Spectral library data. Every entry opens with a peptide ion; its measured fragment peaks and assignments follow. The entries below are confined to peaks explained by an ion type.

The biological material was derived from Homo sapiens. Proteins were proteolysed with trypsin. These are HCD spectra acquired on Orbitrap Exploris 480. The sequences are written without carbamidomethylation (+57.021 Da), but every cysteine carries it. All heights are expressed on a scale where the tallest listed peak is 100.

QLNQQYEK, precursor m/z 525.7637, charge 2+
129.101	100	y1-H2O
130.086	45	y1-NH3
136.075	37	imm. Y
147.112	78	y1
214.154	39	a2
224.138	14	b2-H2O
225.122	13	b2-NH3
242.149	13	b2
258.143	48	y2-H2O
276.154	13	y2
338.179	9	b3-H2O
339.166	25	b3-NH3
356.192	8	b3
371.167	11	NQQ internal
439.216	25	y3
466.236	10	b4-H2O
467.222	10	b4-NH3
516.755	45	parent-H2O²⁺
550.252	19	y4-NH3
567.275	13	y4
594.291	24	b5-H2O
595.284	11	b5-NH3
678.302	25	y5-NH3
757.352	14	b6-H2O
792.353	14	y6-NH3
809.374	36	y6
886.402	9	b7-H2O
922.467	9	y7
Match confidence: 99%

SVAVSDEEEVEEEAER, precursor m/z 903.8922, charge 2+
143.117	21	VA-CO internal
159.112	41	a2
171.112	13	VA internal
175.118	16	y1
187.107	67	b2
201.122	1	EV-CO internal
203.065	3	SD internal
217.080	2	DE-CO internal
229.117	1	EV internal
240.133	4	b3-H2O
241.082	2	EE-H2O internal
245.075	3	DE internal
258.143	100	b3
259.093	4	EE internal
284.122	2	VSD-H2O internal
302.133	1	VSD internal
304.159	4	y2
314.095	1	SDE-H2O internal
329.217	10	a4
332.106	4	SDE internal
339.200	2	b4-H2O
357.211	9	b4
370.123	2	EEE-H2O internal
373.171	2	AVSD internal
374.118	2	DEE internal
375.198	10	y3
388.133	1	EEE internal
426.229	1	b5-H2O
444.240	2	b5
461.147	4	SDEE internal
503.159	2	DEEE internal
504.238	12	y4
541.253	1	b6-H2O
615.269	2	y5-H2O
616.252	2	y5-NH3
633.279	16	y5
670.294	1	b7-H2O
688.317	1	b7
744.310	3	y6-H2O
762.322	27	y6
861.389	22	y7
972.422	3	y8-H2O
990.433	22	y8
1101.466	4	y9-H2O
1119.474	26	y9
1230.510	5	y10-H2O
1248.516	20	y10
1345.525	1	y11-H2O
1346.521	2	y11-NH3
1363.542	21	y11
1450.576	75	y12
1532.616	1	y13-NH3
1549.642	10	y13
1550.641	10	y13 iso1
1620.677	9	y14
Match confidence: 99%

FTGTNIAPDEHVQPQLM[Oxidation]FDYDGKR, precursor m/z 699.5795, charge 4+
110.070	17	imm. H
120.080	100	imm. F
131.081	6	TG-CO internal
136.075	17	imm. Y
141.065	6	TG-H2O internal
159.076	11	TG internal
175.118	29	y1
198.086	5	TN-H2O internal
200.138	21	NI-CO internal
216.097	14	TN internal
221.127	44	a2
226.117	12	QP internal
228.132	16	NI internal
231.112	8	b2-H2O
249.123	22	b2
255.108	9	GTN-H2O internal
267.108	5	EH internal
273.119	12	GTN internal
288.133	10	b3-H2O
339.201	4	PQL internal
342.130	4	PDE internal
360.234	29	y3
386.201	6	GTNI internal
389.181	5	b4-H2O
475.260	9	y4
479.185	11	PDEH internal
503.228	5	b5-H2O
504.208	5	b5-NH3
521.232	5	b5
524.231	5	y8²⁺
578.251	13	PDEHV internal
616.305	5	b6-H2O
621.301	6	y5-NH3
634.320	5	b6
638.324	25	y5
661.327	5	y11-CH4SO²⁺
693.323	16	y11²⁺
697.657	5	y17³⁺
706.311	24	PDEHVQ internal
721.338	6	y18³⁺
748.343	6	y12-H2O²⁺
753.345	24	y6
900.419	36	y7
1013.984	13	y17-CH4SO²⁺
1045.976	17	y17²⁺
1047.460	18	y8
1081.504	11	y18²⁺
1082.001	17	y18²⁺ iso1
1160.546	7	y9
1321.646	12	y11-CH4SO
1385.643	16	y11
1513.702	6	y12
Match confidence: 99%

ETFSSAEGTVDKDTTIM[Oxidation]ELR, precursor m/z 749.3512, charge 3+
120.080	100	imm. F
131.081	3	SA-CO internal
157.060	5	SS-H2O internal
159.075	6	SA internal
173.092	3	AE-CO internal
175.071	3	SS internal
175.118	12	y1
201.086	4	AE internal
203.102	16	a2
207.111	11	FS-CO internal
213.086	25	b2-H2O
217.096	4	FS-H2O internal
231.096	16	b2
235.107	6	FS internal
244.129	5	DK internal
270.107	4	SAE-H2O internal
288.119	5	SAE internal
288.201	12	y2
359.153	3	DKD internal
360.154	10	b3-H2O
417.245	4	y3
447.185	8	b4-H2O
500.280	5	y4-CH4SO
529.791	3	y9-CH4SO²⁺
561.793	4	y9²⁺
564.275	8	y4
619.303	5	y10²⁺
668.837	3	y11²⁺
677.358	6	y5
714.413	4	y6-CH4SO
719.370	4	y12²⁺
738.864	6	y13-H2O²⁺
778.409	7	y6
780.401	9	y14-CH4SO²⁺
803.387	10	y14-H2O²⁺
812.391	18	y14²⁺
815.458	7	y7-CH4SO
815.912	12	y15-CH4SO²⁺
838.916	3	y15-H2O²⁺
847.912	18	y15²⁺
859.432	12	y16-CH4SO²⁺
879.456	12	y7
882.430	5	y16-H2O²⁺
882.921	5	y16-NH3²⁺
891.432	21	y16²⁺
902.945	18	y17-CH4SO²⁺
925.938	8	y17-H2O²⁺
930.486	12	y8-CH4SO
934.942	28	y17²⁺
976.481	12	y8-H2O
994.480	14	y8
999.974	3	y18-NH3²⁺
1008.480	12	y18²⁺
1058.584	6	y9-CH4SO
1122.566	6	y9
1173.608	14	y10-CH4SO
1237.604	14	y10
1272.672	4	y11-CH4SO
1336.676	5	y11
1430.734	4	y13-CH4SO
1494.750	3	y13
Match confidence: 99%